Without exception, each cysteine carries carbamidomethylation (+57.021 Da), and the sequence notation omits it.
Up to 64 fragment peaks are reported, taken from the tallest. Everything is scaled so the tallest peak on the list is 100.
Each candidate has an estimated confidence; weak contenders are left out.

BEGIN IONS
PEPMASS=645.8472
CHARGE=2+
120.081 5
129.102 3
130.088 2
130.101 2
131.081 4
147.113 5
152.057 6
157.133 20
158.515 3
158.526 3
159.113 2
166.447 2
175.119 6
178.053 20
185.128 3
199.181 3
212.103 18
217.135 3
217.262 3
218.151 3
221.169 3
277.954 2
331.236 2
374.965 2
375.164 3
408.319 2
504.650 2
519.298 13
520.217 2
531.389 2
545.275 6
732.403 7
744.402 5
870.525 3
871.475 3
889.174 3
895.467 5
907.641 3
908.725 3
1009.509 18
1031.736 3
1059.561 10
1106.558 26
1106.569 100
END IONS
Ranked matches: {"AIPNYNVMGLAK": "99%"}
Modifications: none; Calculated mass: 1289.6802 Da; Precursor error: -0.3 ppm; Cleavages seen: 8 of 11; Protein match: Enoyl-[acyl-carrier-protein] reductase [NADH] FabI (fabI, P0AEK5); Order not fixed by the main ion series: A1-I2, N6-V7, M8-G9
Ions assigned: {"y1-H2O": 129.102, "y1-NH3": 130.088, "y1": 147.113, "a2": 157.133, "b2": 185.128, "internal PN": 212.103, "y2": 218.151, "y3": 331.236, "y5": 519.298, "y10-NH3²⁺": 545.275, "y7": 732.403, "y8": 895.467, "y9": 1009.509, "y10": 1106.569}

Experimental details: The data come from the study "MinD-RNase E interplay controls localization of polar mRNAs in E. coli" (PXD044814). Sample origin: Escherichia coli. Recorded for this sample: strain: chi1488 (minicell-producing); material: minicells (cell poles); extract: anti-GFP pull-down of MS2-GFP-bound RNA, on-bead tryptic digest. The proteins were cleaved with trypsin. Instrument used: Q Exactive Plus. Note that fragments of known charge are reported as if singly charged.